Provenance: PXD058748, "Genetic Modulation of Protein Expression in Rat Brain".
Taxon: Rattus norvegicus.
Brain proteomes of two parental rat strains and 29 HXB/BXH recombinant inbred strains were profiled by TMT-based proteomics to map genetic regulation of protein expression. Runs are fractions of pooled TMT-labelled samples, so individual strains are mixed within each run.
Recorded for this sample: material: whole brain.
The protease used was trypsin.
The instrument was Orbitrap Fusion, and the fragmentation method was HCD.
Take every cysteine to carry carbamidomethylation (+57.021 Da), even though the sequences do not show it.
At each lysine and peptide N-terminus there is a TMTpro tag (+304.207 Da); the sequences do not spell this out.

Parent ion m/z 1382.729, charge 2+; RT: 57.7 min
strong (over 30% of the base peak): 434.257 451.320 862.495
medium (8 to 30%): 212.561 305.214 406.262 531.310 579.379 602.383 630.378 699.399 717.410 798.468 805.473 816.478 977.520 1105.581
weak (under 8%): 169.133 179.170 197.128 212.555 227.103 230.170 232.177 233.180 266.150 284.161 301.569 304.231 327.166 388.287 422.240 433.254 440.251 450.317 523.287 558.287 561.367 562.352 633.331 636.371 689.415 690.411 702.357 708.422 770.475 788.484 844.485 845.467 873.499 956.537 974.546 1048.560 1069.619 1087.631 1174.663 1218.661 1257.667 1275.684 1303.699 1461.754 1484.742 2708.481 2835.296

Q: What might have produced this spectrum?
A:
1. EPVSVGTLSEGEGLGADGPEQK (prob. 99%)

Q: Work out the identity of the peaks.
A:
169.13 → internal PV-CO
197.13 → internal PV
227.10 → internal PE
266.15 → internal PVS-H2O
284.16 → internal PVS
305.21 → tag ion
406.26 → a1
434.26 → b1
440.25 → internal PVSVG
451.32 → y1
531.31 → b2
561.37 → y2-H2O
562.35 → y2-NH3
579.38 → y2
602.38 → a3
630.38 → b3
689.42 → a4
690.41 → y3-H2O
699.40 → b4-H2O
708.42 → y3
717.41 → b4
788.48 → a5
798.47 → b5-H2O
805.47 → y4
816.48 → b5
844.49 → y5-H2O
845.47 → y5-NH3
862.50 → y5
873.50 → b6
956.54 → b7-H2O
974.55 → b7
977.52 → y6
1048.56 → y7
1069.62 → b8-H2O
1087.63 → b8
1105.58 → y8
1174.66 → b9
1218.66 → y9
1257.67 → y10-H2O
1275.68 → y10
1303.70 → b10
1461.75 → y12